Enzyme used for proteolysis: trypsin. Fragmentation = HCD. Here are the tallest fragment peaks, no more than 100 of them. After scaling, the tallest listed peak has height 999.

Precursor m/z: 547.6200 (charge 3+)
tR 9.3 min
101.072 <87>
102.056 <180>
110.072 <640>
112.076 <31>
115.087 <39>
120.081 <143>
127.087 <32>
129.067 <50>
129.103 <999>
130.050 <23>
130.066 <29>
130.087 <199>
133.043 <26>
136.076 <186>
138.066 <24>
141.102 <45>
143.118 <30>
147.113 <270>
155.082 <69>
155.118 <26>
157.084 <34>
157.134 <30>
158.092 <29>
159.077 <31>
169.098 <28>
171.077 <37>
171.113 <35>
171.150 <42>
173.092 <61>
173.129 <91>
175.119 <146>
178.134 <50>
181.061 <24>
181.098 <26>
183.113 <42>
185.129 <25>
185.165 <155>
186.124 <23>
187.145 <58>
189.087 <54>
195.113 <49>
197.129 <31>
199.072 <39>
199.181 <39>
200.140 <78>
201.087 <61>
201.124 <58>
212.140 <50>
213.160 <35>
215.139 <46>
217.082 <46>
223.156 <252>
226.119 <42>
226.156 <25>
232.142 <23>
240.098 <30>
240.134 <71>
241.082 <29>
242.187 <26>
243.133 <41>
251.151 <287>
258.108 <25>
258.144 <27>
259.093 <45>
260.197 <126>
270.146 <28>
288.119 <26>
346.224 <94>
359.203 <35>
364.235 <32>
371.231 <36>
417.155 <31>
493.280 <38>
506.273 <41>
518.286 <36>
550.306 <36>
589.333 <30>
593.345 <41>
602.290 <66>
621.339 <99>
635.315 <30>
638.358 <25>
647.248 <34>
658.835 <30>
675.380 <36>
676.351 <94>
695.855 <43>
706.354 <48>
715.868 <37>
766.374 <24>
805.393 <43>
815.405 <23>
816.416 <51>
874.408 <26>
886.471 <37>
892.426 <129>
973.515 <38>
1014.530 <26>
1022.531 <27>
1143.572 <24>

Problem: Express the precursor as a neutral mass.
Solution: In daltons, 1639.838, from (m/z − 1.00728) × 3.

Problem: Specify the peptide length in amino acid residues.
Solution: 15 amino acid residues.

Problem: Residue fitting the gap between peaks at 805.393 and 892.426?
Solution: Delta = 87.033; match: serine (S) (residue mass 87.032).

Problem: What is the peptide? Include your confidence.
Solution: HLLEGAKSESAEELK (prob. 99%)

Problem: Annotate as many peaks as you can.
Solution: 147.113 y1, 260.197 y2, 518.286 y4, 676.351 y6, 805.393 y7, 892.426 y8, 695.855 y13 2+, 251.151 b2, 364.235 b3, 493.280 b4, 550.306 b5, 621.339 b6, 129.103 y1-H2O, 130.087 y1-NH3, 242.187 y2-H2O, 371.231 y3-H2O, 874.408 y8-H2O, 346.224 b3-H2O, 223.156 a2, 593.345 a6, 240.098 int(EGA-H2O), 258.108 int(EGA), 288.119 int(ESA), 102.056 imm(E), 110.072 imm(H)

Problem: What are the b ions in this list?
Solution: b2, b3, b4, b5 and b6.